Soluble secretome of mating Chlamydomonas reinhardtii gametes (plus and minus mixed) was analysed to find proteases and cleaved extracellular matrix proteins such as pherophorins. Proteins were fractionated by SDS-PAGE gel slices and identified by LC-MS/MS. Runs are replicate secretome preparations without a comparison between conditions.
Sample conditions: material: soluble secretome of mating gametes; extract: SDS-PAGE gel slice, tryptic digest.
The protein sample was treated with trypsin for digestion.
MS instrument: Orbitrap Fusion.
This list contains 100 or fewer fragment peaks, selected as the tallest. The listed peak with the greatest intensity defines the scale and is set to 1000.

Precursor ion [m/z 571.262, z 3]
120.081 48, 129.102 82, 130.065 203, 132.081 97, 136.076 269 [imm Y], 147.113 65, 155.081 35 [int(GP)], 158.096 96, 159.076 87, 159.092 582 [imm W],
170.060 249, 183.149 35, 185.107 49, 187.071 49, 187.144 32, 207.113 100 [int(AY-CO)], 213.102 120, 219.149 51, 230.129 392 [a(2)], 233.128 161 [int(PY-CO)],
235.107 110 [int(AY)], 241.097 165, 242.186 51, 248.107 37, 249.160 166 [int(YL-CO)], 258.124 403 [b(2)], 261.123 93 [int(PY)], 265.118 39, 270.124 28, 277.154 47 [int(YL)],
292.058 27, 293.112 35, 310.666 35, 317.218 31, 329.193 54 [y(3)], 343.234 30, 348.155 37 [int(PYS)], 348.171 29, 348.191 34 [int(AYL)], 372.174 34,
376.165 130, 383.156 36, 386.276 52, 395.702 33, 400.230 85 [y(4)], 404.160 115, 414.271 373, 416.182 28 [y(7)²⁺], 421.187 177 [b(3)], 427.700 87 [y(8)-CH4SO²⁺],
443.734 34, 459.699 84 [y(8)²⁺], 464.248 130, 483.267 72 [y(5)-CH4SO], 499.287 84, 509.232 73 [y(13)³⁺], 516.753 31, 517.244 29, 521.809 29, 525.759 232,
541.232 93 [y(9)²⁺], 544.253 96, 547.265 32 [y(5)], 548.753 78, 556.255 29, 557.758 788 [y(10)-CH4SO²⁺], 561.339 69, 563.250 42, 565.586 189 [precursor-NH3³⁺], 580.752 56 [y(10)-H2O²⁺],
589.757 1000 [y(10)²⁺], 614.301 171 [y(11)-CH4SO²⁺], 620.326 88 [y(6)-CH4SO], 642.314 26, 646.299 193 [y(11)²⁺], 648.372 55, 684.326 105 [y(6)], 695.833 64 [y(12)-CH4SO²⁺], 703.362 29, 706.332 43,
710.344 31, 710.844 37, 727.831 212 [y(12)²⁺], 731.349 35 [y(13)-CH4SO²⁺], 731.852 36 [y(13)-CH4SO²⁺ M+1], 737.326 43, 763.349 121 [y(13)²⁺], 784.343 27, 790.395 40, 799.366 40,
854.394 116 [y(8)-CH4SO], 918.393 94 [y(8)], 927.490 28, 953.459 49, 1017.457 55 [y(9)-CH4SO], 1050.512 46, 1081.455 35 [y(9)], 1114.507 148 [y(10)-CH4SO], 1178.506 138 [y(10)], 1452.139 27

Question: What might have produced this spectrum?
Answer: {"WAYLPYSM[+15.9949]HM[+15.9949]AGPR": 0.99}